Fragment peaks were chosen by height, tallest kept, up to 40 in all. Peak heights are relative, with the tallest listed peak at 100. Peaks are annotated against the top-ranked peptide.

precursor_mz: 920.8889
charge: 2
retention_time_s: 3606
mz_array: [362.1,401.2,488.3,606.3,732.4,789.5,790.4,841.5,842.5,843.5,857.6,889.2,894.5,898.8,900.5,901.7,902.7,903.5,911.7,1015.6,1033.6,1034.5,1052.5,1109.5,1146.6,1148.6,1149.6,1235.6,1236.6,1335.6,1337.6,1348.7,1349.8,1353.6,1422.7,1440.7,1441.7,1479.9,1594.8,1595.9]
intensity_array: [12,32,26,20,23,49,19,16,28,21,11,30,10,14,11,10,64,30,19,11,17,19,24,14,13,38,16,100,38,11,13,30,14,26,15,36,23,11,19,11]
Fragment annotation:
- 362.1: b3+
- 401.2: y3+
- 488.3: y4+
- 606.3: b5+
- 732.4: y6+
- 789.5: y7+
- 900.5: y8-H2O+
- 1033.6: y9+
- 1034.5: b9-H2O+
- 1052.5: b9+
- 1109.5: b10+
- 1148.6: y10+
- 1149.6: y10+ iso1
- 1235.6: y11+
- 1236.6: y11+ iso1
- 1335.6: b12-H2O+
- 1348.7: y12+
- 1349.8: y12+ iso1
- 1353.6: b12+
- 1422.7: b13-H2O+
- 1440.7: b13+
- 1441.7: b13+ iso1
- 1479.9: y13+
- 1594.8: y14+
- 1595.9: y14+ iso1
Top candidate: M[Oxidation]VDMLSDDEGPFSPER
Reliability: 95%
Mods: oxidation on M1
Precursor error: -1.2 ppm
Intensity explained: 67%
Observed mass: 1839.763 Da

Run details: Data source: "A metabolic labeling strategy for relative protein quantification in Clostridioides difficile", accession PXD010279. Sample source (organism): Clostridioides difficile 630. Experimental condition: strain: 630Δerm; material: cells; extract: cytosolic protein fraction; medium: brain heart infusion (BHI) complex medium; time: late exponential phase; internal standard: 15N-labelled cells grown on 15N-CDCM. Proteolytic enzyme: trypsin. Spectra from LTQ Orbitrap Velos, fragmentation method CID. Low-resolution MS/MS; allow 0.5 m/z on fragment masses.